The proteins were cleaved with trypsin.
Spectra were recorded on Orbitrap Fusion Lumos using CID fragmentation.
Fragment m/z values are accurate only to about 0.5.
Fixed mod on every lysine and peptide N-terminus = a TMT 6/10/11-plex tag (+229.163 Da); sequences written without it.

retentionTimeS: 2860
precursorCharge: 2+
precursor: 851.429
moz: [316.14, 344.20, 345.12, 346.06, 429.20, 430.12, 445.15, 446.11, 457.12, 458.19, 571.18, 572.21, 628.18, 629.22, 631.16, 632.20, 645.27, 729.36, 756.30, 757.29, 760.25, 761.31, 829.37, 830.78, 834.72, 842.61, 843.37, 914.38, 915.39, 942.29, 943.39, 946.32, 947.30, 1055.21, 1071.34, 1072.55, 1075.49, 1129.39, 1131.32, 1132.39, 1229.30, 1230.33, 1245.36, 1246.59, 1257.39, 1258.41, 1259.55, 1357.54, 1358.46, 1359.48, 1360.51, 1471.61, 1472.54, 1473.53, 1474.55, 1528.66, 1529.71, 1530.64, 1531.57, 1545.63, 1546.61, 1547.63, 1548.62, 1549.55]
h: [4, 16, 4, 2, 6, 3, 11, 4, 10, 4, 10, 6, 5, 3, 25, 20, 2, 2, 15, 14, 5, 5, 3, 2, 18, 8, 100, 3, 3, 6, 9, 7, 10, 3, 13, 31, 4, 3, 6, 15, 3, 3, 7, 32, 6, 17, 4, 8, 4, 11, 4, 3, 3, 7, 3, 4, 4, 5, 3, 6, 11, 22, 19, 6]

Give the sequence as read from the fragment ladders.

The uncharged mass of the precursor at m/z 851.429 (2+) is 1700.843 Da.

y-ion ladder, read starting at the C-terminus, from H2O plus a proton (19.018):
y? 346.06: +327.04 = residues not identified by this step
y? 445.15: +99.09 = V
y? 631.16: +186.01 = a gap consistent with W, or A + D, or E + G, or S + V
y? 760.25: +129.09 = E
y? 946.32: +186.07 = W
y? 1131.32: +185.00 = a gap consistent with A + N, or G + Q
y? 1245.36: +114.04 = N
The gap from the last y ion to the whole peptide (MH+) is 456.49, which corresponds to a gap consistent with A + R, or L/I + N, or Q + V, after taking off the terminal +229.16

Beginning at a proton (1.007), read the b ions from the N-terminus:
b1 344.20: +343.19 = N with the terminal +229.16
b2 457.12: +112.92 = L/I
b3 571.18: +114.06 = N
b4 628.18: +57.00 = G
b5 756.30: +128.12 = Q
b6 942.29: +185.99 = W
b7 1071.34: +129.05 = E
b? 1257.39: +186.05 = a gap consistent with W, or A + D, or E + G, or S + V

What the steps support is NLNGQWE{186.05}V{327.04}; they leave the rest open. L is written for L/I.

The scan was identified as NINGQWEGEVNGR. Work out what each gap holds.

186.05 Da is GE, whose residues add up to 186.064.
327.04 Da is NGR, whose residues add up to 327.166.
The peptide's calculated mass is 1700.843 Da.

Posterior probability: 99%
What each peak is: [(344.20, "b1"), (346.06, "y3"), (429.20, "a2"), (445.15, "y4"), (446.11, "y4 iso1"), (457.12, "b2"), (458.19, "b2 iso1"), (571.18, "b3"), (628.18, "b4"), (631.16, "y6"), (756.30, "b5"), (760.25, "y7"), (842.61, "precursor-H2O^2"), (843.37, "precursor-NH3^2"), (914.38, "a6"), (942.29, "b6"), (946.32, "y8"), (1071.34, "b7"), (1131.32, "y10"), (1245.36, "y11"), (1257.39, "b9")]